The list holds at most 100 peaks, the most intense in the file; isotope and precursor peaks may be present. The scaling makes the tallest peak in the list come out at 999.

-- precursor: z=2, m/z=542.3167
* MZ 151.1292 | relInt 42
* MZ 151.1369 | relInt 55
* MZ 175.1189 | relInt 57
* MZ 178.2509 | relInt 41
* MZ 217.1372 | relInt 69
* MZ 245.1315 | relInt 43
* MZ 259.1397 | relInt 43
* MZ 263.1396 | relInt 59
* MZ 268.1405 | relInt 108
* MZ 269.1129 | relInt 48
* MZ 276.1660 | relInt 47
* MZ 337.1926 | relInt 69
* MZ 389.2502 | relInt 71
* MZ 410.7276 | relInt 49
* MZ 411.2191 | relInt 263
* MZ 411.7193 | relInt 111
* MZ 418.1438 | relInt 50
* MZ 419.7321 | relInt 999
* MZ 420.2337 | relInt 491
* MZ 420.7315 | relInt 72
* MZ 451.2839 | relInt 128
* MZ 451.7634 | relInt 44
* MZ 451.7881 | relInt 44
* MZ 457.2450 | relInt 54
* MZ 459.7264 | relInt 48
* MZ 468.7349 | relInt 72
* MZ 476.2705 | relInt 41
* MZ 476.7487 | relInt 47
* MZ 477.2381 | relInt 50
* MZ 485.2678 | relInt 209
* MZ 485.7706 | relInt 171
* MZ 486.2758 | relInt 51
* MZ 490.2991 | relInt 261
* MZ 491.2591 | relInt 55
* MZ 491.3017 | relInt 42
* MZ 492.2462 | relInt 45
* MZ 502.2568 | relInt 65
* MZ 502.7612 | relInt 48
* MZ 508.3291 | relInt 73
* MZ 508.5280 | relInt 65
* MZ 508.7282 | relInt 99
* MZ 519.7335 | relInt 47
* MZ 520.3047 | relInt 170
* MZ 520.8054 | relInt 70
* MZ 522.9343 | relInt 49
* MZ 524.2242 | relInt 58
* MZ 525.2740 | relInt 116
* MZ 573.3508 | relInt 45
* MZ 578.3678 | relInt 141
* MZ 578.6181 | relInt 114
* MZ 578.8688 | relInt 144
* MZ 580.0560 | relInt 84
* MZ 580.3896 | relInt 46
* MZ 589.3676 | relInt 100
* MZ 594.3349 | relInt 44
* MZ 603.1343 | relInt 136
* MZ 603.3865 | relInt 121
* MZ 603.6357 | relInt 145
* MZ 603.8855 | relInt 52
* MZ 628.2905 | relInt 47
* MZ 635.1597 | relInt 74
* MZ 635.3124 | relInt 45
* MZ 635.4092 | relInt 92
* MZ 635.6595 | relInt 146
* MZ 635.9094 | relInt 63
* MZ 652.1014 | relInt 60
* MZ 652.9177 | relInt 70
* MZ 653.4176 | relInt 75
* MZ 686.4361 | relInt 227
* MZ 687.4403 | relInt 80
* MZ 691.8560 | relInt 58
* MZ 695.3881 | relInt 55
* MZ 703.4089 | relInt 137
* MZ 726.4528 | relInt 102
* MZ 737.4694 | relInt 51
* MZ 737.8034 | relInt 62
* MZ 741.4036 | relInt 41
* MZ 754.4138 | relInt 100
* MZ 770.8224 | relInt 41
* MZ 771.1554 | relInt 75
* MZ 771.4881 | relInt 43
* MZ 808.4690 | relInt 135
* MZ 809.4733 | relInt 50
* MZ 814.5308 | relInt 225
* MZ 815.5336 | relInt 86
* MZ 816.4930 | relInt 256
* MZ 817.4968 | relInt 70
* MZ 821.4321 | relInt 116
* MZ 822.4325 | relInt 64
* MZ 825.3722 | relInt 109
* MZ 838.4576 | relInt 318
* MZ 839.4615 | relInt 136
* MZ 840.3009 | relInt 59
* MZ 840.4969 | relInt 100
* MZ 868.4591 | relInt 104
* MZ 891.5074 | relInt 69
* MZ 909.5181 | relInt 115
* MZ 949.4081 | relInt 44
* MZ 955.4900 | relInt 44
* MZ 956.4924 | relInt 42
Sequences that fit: {"[Gln->pyro-Glu]-QRLNVTITR": "99%"}
Mods: cyclisation to pyroglutamate on the N-terminus
Explained intensity: 16%
Bond coverage: 7 of 8
Source protein: Probable helicase senataxin (SETX, Q7Z333)
Precursor neutral mass: 1082.619 Da
Fragment matches:
175.1189: y1
259.1397: y2-NH3
268.1405: b2
276.1660: y2
389.2502: y3
490.2991: y4
491.3017: y4 M+1
589.3676: y5
594.3349: b5
695.3881: b6
703.4089: y6
808.4690: b7
809.4733: b7 M+1
816.4930: y7
817.4968: y7 M+1
891.5074: b8-H2O
909.5181: b8

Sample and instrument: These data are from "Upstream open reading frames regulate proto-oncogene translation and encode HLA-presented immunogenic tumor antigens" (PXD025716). The sample analysed here came from Homo sapiens. The sample: material: CD34-enriched hematopoietic progenitor cells from mobilized blood; clinical group: benign (no hematological malignancy); extract: HLA class I peptides (W6/32 immunoaffinity); method: nano-LC-MS/MS, Orbitrap Fusion Lumos, CID, positive. Enzyme: none (no digestion step). Peptide fragmentation: CID.